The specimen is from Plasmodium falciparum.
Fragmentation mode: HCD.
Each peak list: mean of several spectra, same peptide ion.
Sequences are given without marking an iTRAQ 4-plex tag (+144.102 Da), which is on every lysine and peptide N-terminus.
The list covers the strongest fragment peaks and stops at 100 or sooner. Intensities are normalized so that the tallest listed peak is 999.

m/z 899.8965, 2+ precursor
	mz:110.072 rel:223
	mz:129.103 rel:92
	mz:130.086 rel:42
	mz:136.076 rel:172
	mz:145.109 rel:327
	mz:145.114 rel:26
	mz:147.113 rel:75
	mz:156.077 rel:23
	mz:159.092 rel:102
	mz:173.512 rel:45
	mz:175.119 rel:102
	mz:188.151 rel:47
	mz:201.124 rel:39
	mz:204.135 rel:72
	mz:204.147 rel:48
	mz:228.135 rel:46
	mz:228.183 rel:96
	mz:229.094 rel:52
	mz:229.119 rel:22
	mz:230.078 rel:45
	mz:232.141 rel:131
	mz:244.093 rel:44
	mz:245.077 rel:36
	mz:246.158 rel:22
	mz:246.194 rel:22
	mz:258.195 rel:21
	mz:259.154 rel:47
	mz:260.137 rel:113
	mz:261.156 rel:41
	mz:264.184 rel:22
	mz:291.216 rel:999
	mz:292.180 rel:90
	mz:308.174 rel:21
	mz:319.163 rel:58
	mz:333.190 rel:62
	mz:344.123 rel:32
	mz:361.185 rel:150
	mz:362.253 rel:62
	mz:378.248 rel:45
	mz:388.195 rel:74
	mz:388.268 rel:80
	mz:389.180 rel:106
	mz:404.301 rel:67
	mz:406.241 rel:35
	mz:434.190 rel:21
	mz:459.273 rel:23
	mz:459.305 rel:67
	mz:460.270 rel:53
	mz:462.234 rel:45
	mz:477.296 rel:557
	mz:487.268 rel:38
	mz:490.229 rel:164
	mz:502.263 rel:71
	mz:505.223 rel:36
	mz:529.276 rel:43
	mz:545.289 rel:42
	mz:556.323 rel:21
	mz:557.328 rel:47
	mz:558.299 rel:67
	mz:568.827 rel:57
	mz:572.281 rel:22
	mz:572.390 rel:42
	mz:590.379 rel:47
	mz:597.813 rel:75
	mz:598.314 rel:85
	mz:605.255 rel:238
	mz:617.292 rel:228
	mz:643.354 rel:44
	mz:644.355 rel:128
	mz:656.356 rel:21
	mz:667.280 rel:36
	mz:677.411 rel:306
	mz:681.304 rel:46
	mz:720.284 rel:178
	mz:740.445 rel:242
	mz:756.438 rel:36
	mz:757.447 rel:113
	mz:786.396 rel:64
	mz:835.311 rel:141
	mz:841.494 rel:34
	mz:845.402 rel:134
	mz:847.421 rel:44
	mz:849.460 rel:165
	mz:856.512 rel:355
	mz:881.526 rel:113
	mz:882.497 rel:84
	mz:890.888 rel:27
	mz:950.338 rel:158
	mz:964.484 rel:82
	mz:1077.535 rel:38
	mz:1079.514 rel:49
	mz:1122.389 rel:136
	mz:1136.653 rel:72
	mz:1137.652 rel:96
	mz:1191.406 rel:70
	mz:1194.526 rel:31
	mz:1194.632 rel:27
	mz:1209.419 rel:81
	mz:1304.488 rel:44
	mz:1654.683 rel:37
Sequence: SEEDDDDGDSIWK 99%
Formula: C69[13C]6H111N17[15N]2O32
Monoisotopic mass: 1797.7785 Da
Fragment annotation: {"291.216": "y1", "477.296": "y2", "590.379": "y3", "677.411": "y4", "849.460": "y6", "964.484": "y7", "1079.514": "y8", "232.141": "b1", "361.185": "b2", "490.229": "b3", "605.255": "b4", "720.284": "b5", "835.311": "b6", "950.338": "b7", "1122.389": "b9", "1209.419": "b10", "460.270": "y2-NH3", "1191.406": "b10-H2O", "1304.488": "b11-H2O", "204.147": "a1", "333.190": "a2", "462.234": "a3", "890.888": "precursor-H2O(2+)", "201.124": "int(SI)", "245.077": "int(ED)", "159.092": "immonium W", "145.109": "cleaved tag"}